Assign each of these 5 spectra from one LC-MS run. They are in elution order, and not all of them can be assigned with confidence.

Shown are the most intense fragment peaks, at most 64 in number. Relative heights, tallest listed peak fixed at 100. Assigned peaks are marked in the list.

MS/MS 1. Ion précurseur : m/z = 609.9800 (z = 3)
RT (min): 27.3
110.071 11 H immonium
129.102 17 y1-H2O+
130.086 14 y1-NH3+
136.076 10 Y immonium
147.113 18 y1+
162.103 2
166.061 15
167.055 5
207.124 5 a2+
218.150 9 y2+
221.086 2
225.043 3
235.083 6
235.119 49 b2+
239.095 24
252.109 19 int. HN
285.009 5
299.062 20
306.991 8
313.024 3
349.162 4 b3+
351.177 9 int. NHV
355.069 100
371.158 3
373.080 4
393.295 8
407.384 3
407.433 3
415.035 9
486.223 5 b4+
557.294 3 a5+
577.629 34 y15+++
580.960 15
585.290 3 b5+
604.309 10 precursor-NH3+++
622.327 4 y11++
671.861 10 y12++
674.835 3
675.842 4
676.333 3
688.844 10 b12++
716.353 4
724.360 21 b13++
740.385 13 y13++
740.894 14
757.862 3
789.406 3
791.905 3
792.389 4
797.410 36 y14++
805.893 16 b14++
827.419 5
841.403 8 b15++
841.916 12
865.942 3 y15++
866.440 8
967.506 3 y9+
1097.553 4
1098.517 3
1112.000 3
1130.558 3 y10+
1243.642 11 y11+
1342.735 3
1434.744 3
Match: PHNHVLYSNRSAAYAK, almost certain

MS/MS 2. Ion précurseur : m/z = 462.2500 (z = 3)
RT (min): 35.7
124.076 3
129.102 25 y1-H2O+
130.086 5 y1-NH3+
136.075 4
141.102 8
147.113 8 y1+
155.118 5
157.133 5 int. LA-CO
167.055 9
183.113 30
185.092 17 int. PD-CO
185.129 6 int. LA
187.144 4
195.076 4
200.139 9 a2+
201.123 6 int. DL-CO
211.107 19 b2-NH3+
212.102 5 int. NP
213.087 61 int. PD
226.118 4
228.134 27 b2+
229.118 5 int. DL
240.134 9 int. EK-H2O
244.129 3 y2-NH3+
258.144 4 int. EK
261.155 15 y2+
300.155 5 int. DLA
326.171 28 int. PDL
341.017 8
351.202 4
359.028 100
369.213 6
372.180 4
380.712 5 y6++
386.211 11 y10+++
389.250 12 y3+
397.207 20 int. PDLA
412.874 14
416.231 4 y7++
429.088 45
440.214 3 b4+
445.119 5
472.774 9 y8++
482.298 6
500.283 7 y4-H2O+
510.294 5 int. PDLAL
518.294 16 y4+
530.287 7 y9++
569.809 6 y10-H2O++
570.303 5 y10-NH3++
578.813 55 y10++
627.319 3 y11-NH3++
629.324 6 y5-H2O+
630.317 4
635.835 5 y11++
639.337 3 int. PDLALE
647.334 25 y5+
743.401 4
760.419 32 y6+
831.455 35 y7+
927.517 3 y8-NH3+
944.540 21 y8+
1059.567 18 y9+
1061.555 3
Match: INPDLALEEKNK picked at isotope +1, highly likely

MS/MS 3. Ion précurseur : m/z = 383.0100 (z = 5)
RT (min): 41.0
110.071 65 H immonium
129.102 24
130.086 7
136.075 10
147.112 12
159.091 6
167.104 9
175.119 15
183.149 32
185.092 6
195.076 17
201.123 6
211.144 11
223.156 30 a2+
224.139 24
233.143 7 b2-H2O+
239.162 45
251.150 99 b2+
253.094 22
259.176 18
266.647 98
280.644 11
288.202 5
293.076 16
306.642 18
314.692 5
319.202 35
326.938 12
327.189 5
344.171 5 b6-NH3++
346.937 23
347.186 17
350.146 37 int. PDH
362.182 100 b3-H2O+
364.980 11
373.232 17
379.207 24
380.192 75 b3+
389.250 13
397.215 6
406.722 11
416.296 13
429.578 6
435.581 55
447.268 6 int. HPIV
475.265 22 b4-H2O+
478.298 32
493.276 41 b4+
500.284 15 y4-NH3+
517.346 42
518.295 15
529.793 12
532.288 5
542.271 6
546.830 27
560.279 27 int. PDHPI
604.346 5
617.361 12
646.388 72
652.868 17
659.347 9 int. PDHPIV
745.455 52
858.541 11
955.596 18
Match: HLEINPDHPIVETLRQ, less likely

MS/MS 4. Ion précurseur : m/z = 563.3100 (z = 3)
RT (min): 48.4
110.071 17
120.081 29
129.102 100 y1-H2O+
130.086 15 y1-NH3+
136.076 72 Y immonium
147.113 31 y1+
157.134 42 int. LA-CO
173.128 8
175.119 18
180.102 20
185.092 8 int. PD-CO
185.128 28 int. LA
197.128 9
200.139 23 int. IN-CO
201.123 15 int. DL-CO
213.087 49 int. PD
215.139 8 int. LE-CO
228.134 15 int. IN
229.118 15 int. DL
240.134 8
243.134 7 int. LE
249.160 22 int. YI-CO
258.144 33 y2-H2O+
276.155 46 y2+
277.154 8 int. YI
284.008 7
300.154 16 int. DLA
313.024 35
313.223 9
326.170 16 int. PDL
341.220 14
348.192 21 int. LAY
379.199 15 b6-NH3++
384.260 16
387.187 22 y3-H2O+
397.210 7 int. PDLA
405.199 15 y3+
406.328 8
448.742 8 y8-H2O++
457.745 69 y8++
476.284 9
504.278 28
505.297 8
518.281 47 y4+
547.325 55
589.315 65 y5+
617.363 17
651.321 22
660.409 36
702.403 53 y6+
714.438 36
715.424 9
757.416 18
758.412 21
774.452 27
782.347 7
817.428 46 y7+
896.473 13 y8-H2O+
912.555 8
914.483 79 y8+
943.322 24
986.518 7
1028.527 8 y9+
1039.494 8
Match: [+43.0058]-RLAYINPDLALEEK, highly likely

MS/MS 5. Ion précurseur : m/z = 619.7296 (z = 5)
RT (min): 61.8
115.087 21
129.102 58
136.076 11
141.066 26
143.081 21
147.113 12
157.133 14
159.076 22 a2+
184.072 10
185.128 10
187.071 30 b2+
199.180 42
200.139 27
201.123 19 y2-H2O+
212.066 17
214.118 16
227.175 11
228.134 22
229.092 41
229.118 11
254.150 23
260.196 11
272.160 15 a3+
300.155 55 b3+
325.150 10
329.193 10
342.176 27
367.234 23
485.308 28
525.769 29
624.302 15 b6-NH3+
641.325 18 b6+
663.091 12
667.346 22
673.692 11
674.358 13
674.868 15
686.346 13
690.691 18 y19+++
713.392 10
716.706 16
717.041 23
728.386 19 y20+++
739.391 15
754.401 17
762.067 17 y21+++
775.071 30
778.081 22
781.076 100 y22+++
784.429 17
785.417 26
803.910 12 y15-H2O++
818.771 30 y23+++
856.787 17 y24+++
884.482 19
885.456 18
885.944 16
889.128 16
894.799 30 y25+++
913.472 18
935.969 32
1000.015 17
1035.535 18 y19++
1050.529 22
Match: ADLINNLGTITKSETKVFM[+15.9949]EVLQAGADIS, highly likely

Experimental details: Source species: Homo sapiens. Ions fragmented via HCD.